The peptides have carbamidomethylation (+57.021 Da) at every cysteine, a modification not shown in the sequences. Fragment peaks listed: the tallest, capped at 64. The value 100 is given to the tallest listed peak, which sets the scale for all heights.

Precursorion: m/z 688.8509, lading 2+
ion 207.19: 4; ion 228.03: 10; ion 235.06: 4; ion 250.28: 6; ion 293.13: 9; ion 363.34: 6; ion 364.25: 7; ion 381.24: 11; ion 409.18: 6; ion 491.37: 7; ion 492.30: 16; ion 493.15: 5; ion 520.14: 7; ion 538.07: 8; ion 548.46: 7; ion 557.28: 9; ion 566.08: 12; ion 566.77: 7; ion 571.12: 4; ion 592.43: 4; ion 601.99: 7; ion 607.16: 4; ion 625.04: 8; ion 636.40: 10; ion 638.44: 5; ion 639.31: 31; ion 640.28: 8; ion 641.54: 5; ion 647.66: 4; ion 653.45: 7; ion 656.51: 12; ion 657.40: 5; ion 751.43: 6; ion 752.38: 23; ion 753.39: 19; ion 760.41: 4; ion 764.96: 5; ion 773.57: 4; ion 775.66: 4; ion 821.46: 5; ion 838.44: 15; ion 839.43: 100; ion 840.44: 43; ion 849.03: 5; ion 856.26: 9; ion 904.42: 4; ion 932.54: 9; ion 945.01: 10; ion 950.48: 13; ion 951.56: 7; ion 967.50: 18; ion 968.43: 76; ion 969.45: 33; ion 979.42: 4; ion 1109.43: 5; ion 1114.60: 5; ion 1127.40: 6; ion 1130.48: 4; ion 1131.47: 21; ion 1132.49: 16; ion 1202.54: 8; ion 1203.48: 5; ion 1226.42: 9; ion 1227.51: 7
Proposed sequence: SSAYESLM(ox)EIVK(+4) - very high
Modified residues: oxidation on M8 and a SILAC label on K12 | Theoretical neutral mass: 1375.6843 Da | Precursor mass error: +2.1 ppm | Share of listed intensity explained: 70% | Bond coverage: 10 of 11 | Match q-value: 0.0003 | Species: Homo sapiens | Residues whose order the peaks leave open: none
Identified fragments: 839.43 (y_7+) | 968.43 (y_8+) | 840.44 (y_7+ M+1) | 969.45 (y_8+ M+1) | 639.31 (y_5+) | 752.38 (y_6+) | 1131.47 (y_9+) | 492.30 (y_4+) | 1132.49 (y_9+ M+1) | 950.48 (y_8-H2O+) | 381.24 (a_4+) | 636.40 (y_11-H2O++) | 228.03 (b_3-H2O+) | 557.28 (y_9-H2O++) | 1226.42 (b_11+) | 640.28 (y_5+ M+1) | 538.07 (b_5+) | 1202.54 (y_10+) | 625.04 (b_6+) | 601.99 (y_10++) | 951.56 (y_8-H2O+ M+1) | 1227.51 (b_11+ M+1) | 520.14 (b_5-H2O+) | 409.18 (b_4+) | 363.34 (y_3+) | 1127.40 (b_10+) | 250.28 (y_2+) | 1203.48 (y_10+ M+1) | 1109.43 (b_10-H2O+) | 1114.60 (y_9-NH3+) | 821.46 (y_7-H2O+) | 493.15 (y_4+ M+1) | 607.16 (b_6-H2O+)

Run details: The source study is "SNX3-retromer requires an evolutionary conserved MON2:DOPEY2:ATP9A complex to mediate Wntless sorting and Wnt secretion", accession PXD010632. The biological material was derived from Homo sapiens. The sample: strain: RPE-1; material: cell lysate; extract: GFP nanotrap immunoprecipitation; silac channels: GFP (light), GFP-SNX3 (medium), GFP-SNX12 (heavy). Proteolysis was carried out with trypsin. These are CID spectra acquired on LTQ Orbitrap Velos. Fragment masses are of low resolution, good to about 0.5 m/z.